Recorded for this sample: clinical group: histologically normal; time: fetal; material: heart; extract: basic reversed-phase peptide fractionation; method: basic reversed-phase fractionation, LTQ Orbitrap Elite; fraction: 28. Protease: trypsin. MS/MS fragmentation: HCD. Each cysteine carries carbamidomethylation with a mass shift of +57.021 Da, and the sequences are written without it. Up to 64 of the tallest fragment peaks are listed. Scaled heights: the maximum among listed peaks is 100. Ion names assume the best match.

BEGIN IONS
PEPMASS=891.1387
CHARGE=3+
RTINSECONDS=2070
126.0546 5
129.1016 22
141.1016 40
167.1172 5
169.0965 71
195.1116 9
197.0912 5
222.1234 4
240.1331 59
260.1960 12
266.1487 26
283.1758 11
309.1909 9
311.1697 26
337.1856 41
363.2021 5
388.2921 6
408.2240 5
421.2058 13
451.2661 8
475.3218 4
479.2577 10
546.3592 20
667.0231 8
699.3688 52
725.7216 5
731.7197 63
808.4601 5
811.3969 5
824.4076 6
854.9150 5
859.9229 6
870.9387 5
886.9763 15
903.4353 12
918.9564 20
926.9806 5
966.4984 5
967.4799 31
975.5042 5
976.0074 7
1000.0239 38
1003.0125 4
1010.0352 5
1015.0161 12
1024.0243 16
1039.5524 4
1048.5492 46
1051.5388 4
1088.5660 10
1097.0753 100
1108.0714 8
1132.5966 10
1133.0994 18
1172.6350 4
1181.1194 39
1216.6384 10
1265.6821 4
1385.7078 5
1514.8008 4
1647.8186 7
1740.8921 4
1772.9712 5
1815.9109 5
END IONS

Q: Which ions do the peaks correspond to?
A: 1097.0753 y19++, 169.0965 internal AP, 240.1331 b3+, 1048.5492 y18++, 337.1856 internal APAP, 141.1016 internal AP-CO, 1181.1194 y21++, 1000.0239 y17++, 311.1697 b4+, 266.1487 internal PAP, 129.1016 y1-H2O+, 546.3592 y5+, 1133.0994 y20++ isotope, 886.9763 y15++, 421.2058 internal PPPE, 260.1960 y2+, 283.1758 a4+, 479.2577 b6+, 1088.5660 y19-NH3++, 1132.5966 y20++, 1216.6384 y22++, 195.1116 internal PP, 451.2661 a6+, 388.2921 y3+, 167.1172 internal PP-CO, 408.2240 b5+, 808.4601 y7+, 363.2021 internal PAPP, 222.1234 b3-H2O+, 475.3218 y4+, 1039.5524 y18-H2O++

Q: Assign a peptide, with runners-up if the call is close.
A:
1. AAPAPAPPPEPERPKEVEFDASKIK [95%]

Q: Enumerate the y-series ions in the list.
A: y2, y3, y4, y5, y7, y15, y17, y18, y19, y20, y21 and y22.